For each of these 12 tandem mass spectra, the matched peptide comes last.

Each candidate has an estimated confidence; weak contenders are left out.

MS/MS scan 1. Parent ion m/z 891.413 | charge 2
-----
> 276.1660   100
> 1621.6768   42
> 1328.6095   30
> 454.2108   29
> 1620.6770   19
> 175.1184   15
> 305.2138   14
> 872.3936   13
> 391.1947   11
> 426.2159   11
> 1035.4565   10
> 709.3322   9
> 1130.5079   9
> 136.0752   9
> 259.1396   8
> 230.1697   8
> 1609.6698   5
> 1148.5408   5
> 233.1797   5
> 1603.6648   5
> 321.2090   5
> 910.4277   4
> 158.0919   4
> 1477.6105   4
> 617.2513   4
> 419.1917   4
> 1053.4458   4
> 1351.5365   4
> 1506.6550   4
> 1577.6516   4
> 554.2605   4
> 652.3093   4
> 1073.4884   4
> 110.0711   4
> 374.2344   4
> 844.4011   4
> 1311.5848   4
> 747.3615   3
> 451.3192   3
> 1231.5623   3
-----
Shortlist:
1) [+304.2071]-C[+45.9877]PTGYYLNEDTR | 90%
Annotated peaks: immonium Y 136.0752 | y1-NH3 158.0919 | y1 175.1184 | y2-NH3 259.1396 | y2 276.1660 | intact tag 305.2138 | y3 391.1947 | int(PTGY) 419.1917 | a1 426.2159 | b1 454.2108 | int(YYLN) 554.2605 | y5-NH3 617.2513 | b3 652.3093 | b4 709.3322 | y6 747.3615 | a5 844.4011 | b5 872.3936 | y7 910.4277 | b6 1035.4565 | y8 1073.4884 | y9 1130.5079 | b7 1148.5408 | y10 1231.5623 | y11-NH3 1311.5848 | y11 1328.6095 | b10 1506.6550

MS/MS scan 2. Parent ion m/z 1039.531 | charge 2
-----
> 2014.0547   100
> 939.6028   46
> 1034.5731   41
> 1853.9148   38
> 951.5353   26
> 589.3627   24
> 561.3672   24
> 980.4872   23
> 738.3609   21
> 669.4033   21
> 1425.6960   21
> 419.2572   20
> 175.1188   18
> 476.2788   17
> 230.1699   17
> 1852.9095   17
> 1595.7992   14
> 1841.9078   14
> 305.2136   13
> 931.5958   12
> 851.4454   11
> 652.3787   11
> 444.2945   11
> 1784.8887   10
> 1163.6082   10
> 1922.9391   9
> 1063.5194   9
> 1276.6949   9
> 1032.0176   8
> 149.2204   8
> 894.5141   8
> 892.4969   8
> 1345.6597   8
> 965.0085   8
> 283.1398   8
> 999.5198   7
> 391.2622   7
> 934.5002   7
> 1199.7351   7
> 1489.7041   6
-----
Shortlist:
1) [+304.2071]-NGIC[+45.9877]LEM[+15.9949]GPQPQGVLR | 90%
Annotated peaks: y1 175.1188 | int(GPQ) 283.1398 | intact tag 305.2136 | a1 391.2622 | b1 419.2572 | y4 444.2945 | b2 476.2788 | a3 561.3672 | b3 589.3627 | y6-NH3 652.3787 | y6 669.4033 | b4 738.3609 | b5 851.4454 | y8 894.5141 | y9 951.5353 | b6 980.4872 | y10-CH4SO 1034.5731 | b7-CH4SO 1063.5194 | y12-CH4SO 1276.6949 | b10-CH4SO 1345.6597 | y13-CH4SO 1425.6960 | y13 1489.7041 | y15-CH4SO 1595.7992

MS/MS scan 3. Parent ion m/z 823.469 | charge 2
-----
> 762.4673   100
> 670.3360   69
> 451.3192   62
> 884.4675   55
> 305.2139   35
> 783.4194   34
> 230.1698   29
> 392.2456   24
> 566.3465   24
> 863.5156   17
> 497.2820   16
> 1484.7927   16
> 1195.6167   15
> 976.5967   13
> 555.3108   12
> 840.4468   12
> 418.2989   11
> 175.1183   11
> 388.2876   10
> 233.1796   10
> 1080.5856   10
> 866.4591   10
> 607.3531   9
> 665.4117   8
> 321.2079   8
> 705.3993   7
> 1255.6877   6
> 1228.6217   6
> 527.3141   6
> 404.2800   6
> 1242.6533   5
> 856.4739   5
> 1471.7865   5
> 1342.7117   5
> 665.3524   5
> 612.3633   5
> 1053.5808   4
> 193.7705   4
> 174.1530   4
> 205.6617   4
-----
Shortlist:
1) [+304.2071]-SYDLTPVDK[+304.2071] | 99%
Modified residues: a TMTpro tag on the N-terminus and a TMTpro tag on K9; Residues whose order the peaks leave open: none
Annotated peaks: intact tag 305.2139 | b1 392.2456 | y1 451.3192 | a2 527.3141 | b2 555.3108 | y2 566.3465 | y3 665.4117 | b3 670.3360 | y4 762.4673 | b4 783.4194 | a5 856.4739 | y5 863.5156 | b5-H2O 866.4591 | b5 884.4675 | y6 976.5967 | b7 1080.5856 | b8 1195.6167

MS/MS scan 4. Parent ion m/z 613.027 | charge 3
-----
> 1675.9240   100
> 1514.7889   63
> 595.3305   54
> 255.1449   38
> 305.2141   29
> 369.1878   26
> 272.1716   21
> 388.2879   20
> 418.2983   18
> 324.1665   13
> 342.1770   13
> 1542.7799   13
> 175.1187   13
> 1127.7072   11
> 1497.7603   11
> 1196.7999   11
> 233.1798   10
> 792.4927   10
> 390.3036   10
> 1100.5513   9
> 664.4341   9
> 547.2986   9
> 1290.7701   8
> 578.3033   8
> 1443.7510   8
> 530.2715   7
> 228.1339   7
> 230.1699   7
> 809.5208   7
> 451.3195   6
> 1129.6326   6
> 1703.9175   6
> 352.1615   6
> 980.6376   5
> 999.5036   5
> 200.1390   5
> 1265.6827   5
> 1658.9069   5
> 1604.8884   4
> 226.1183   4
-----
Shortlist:
1) [+304.2071]-K[+304.2071]TAAFYPQFR | 90%
Modified residues: a TMTpro tag on the N-terminus and a TMTpro tag on K1; Residues whose order the peaks leave open: P7-F9
Annotated peaks: y1 175.1187 | intact tag 305.2141 | y4-NH3 530.2715 | y4 547.2986 | b4 980.6376 | y8 999.5036 | y9 1100.5513 | b5 1127.7072 | b6 1290.7701

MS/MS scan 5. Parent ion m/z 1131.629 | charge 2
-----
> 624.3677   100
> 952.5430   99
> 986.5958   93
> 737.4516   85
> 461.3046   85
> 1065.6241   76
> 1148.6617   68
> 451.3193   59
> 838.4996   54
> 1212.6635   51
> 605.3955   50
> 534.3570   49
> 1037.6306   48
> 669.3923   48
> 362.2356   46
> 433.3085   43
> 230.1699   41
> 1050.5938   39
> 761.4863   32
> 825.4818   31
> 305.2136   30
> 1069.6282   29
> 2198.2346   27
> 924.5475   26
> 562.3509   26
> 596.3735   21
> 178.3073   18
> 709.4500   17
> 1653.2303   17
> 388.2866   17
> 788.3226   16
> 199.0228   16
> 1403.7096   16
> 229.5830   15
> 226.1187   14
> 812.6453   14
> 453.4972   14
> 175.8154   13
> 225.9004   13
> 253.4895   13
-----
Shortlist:
1) [+304.2071]-GVYLTNIM[+15.9949]PQGVAM[+15.9949]K[+304.2071] | 99%
Modified residues: a TMTpro tag on the N-terminus, oxidation on M8, oxidation on M14 and a TMTpro tag on K15; Residues whose order the peaks leave open: P9-Q10, G11-V12, A13-M14
Annotated peaks: int(PQ) 226.1187 | intact tag 305.2136 | b1 362.2356 | a2 433.3085 | y1 451.3193 | b2 461.3046 | y2-CH4SO 534.3570 | a3 596.3735 | y3-CH4SO 605.3955 | b3 624.3677 | y3 669.3923 | b4 737.4516 | y5-CH4SO 761.4863 | y5 825.4818 | b5 838.4996 | a6 924.5475 | b6 952.5430 | y7-CH4SO 986.5958 | a7 1037.6306 | y7 1050.5938 | b7 1065.6241 | b8-CH4SO 1148.6617 | b8 1212.6635

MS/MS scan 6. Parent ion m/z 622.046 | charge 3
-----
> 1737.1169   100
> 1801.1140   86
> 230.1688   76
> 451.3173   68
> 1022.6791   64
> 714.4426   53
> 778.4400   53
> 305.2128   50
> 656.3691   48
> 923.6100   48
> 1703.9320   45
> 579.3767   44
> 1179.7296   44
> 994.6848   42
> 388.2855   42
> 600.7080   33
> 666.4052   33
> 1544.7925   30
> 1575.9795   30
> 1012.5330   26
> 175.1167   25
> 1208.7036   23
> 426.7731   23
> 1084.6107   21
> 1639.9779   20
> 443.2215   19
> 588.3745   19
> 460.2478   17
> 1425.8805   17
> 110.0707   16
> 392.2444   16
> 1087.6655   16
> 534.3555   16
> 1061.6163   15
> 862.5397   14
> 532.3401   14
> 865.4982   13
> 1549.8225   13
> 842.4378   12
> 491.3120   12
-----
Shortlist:
1) [+304.2071]-SVK[+304.2071]VPM[+15.9949]M[+15.9949]K[+304.2071] | 99%
Modified residues: a TMTpro tag on the N-terminus, a TMTpro tag on K3, oxidation on M6, oxidation on M7 and a TMTpro tag on K8; Residues whose order the peaks leave open: P5-M7
Annotated peaks: intact tag 305.2128 | b1 392.2444 | y1 451.3173 | b2 491.3120 | y2-CH4SO 534.3555 | prec-CH4SO+++ 600.7080 | y4-CH4SO 778.4400 | y4 842.4378 | b3 923.6100 | a4 994.6848 | b4 1022.6791

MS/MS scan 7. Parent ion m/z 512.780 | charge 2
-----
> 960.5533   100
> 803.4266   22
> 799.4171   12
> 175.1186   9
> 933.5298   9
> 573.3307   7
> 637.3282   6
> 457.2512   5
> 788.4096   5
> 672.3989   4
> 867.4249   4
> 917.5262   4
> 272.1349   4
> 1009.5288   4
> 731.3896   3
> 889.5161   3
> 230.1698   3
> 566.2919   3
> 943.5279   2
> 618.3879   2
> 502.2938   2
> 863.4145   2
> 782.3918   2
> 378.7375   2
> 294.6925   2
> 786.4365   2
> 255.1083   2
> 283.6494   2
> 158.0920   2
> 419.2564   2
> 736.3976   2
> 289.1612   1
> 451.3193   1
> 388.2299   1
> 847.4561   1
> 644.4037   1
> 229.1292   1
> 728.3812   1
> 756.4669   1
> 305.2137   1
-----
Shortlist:
1) [+304.2071]-GGM[+15.9949]AVNR | 90%
Modified residues: a TMTpro tag on the N-terminus and oxidation on M3; Residues whose order the peaks leave open: G1-G2
Annotated peaks: y1-NH3 158.0920 | y1 175.1186 | y2-NH3 272.1349 | y2 289.1612 | intact tag 305.2137 | y3 388.2299 | b2 419.2564 | b3-CH4SO 502.2938 | b3 566.2919 | b4-CH4SO 573.3307 | b4 637.3282 | b5-CH4SO 672.3989 | b5 736.3976 | b6-CH4SO 786.4365

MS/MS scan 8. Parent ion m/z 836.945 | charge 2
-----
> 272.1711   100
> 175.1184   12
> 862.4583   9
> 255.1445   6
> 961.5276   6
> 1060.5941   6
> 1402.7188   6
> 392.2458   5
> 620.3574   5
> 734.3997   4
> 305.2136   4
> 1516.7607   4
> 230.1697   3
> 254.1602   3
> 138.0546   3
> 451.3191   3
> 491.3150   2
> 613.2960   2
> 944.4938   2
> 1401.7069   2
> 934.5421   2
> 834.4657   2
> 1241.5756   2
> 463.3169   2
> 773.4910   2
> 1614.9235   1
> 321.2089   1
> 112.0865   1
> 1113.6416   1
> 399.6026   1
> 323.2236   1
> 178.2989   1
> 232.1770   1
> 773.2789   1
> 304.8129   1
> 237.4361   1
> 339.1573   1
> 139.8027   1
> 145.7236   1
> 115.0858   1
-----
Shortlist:
1) [+304.2071]-SVENQVVPEDPR | 99%
Modified residues: a TMTpro tag on the N-terminus; Residues whose order the peaks leave open: P8-D10
Annotated peaks: immonium R-NH3 112.0865 | y1 175.1184 | y2-H2O 254.1602 | y2-NH3 255.1445 | y2 272.1711 | intact tag 305.2136 | b1 392.2458 | a2 463.3169 | b2 491.3150 | y5 613.2960 | b3 620.3574 | b4 734.3997 | a5 834.4657 | b5 862.4583 | b6-NH3 944.4938 | b6 961.5276 | b7 1060.5941 | b10 1401.7069

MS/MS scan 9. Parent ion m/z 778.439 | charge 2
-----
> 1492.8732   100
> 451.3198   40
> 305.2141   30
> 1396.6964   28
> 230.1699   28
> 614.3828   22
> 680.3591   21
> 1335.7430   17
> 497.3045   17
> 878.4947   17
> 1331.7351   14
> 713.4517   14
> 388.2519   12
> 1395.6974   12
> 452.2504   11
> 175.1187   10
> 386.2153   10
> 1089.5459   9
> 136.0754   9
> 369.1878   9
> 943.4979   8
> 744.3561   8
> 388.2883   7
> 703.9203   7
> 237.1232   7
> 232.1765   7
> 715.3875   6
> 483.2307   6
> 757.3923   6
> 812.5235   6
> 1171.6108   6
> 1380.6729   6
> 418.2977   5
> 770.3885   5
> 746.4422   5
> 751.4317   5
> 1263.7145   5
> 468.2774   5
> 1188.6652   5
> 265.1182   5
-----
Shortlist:
1) [+304.2071]-M[+15.9949]YEVVYK[+304.2071] | 99%
Modified residues: a TMTpro tag on the N-terminus, oxidation on M1 and a TMTpro tag on K7; Residues whose order the peaks leave open: Y2-E3
Annotated peaks: immonium Y 136.0754 | intact tag 305.2141 | y1 451.3198 | b1 452.2504 | y2 614.3828 | b3-CH4SO 680.3591 | y3 713.4517 | b3 744.3561 | prec-CH4SO++ 746.4422 | y4 812.5235 | b5-CH4SO 878.4947

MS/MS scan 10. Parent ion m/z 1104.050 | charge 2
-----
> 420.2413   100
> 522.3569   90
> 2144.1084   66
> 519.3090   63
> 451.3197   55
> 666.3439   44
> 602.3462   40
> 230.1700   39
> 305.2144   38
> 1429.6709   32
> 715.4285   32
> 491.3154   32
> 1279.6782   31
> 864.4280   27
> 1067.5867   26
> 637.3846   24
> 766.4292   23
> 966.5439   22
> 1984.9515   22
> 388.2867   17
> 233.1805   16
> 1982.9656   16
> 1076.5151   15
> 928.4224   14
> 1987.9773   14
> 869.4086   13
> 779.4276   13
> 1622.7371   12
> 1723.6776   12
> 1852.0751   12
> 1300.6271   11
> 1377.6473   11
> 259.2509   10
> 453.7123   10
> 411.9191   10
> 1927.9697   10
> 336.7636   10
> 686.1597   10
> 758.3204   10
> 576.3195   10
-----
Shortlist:
1) [+304.2071]-DVM[+15.9949]IC[+45.9877]PDTSLEDAK[+304.2071] | 90%
Annotated peaks: intact tag 305.2144 | b1 420.2413 | y1 451.3197 | a2 491.3154 | b2 519.3090 | y2 522.3569 | b3-CH4SO 602.3462 | y3 637.3846 | b3 666.3439 | b4-CH4SO 715.4285 | y4 766.4292 | b4 779.4276 | b5-CH4SO 864.4280 | b5 928.4224 | y6 966.5439 | y7 1067.5867 | y9 1279.6782

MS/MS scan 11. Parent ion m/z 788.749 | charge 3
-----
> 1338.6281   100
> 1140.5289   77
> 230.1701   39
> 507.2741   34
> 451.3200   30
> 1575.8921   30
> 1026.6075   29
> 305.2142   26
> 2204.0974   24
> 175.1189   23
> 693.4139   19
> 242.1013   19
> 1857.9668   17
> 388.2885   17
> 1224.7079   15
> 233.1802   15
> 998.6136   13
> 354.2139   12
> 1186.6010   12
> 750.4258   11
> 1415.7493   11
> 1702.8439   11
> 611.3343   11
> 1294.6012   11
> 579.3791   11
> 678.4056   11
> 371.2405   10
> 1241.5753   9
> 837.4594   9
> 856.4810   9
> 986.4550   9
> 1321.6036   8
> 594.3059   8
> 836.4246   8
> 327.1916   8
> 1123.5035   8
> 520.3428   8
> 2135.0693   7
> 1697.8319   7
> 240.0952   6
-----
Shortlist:
1) [+304.2071]-SDSK[+304.2071]PTPGC[+45.9877]SGPGPAPVR | 90%
Annotated peaks: y1 175.1189 | intact tag 305.2142 | y3-NH3 354.2139 | y3 371.2405 | b2 507.2741 | int(SK[+304.2071]) 520.3428 | b3 594.3059 | y8 750.4258 | b11++ 836.4246 | y9 837.4594 | y10 986.4550 | a4 998.6136 | b4 1026.6075 | y12-NH3 1123.5035 | y12 1140.5289 | b6 1224.7079 | y13 1241.5753 | y14-NH3 1321.6036 | y14 1338.6281 | y16 1857.9668

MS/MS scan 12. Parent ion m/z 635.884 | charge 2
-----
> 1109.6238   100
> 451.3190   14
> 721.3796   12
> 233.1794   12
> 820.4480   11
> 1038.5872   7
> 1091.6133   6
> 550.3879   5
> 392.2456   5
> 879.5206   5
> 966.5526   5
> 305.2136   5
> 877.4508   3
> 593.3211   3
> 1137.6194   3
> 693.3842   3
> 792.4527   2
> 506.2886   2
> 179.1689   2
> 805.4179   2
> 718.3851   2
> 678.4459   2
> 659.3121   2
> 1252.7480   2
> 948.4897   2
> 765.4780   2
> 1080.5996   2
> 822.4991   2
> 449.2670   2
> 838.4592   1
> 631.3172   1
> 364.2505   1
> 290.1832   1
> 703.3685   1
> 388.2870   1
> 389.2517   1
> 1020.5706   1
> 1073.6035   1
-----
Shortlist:
1) [+304.2071]-SGGSQVK[+304.2071] | 99%
Modified residues: a TMTpro tag on the N-terminus and a TMTpro tag on K7; Residues whose order the peaks leave open: none
Annotated peaks: intact tag 305.2136 | a1 364.2505 | b1 392.2456 | b2 449.2670 | y1 451.3190 | b3 506.2886 | y2 550.3879 | b4 593.3211 | y3 678.4459 | a5 693.3842 | b5-H2O 703.3685 | b5 721.3796 | y4 765.4780 | a6 792.4527 | b6 820.4480 | y5 822.4991 | y6 879.5206

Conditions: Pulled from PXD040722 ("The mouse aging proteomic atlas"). The sample under study is from Mus musculus. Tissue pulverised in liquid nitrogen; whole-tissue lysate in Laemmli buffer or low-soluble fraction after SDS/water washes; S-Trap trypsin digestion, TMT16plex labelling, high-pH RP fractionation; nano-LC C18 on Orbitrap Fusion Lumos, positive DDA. Digest: trypsin. MS instrument: Orbitrap Fusion Lumos.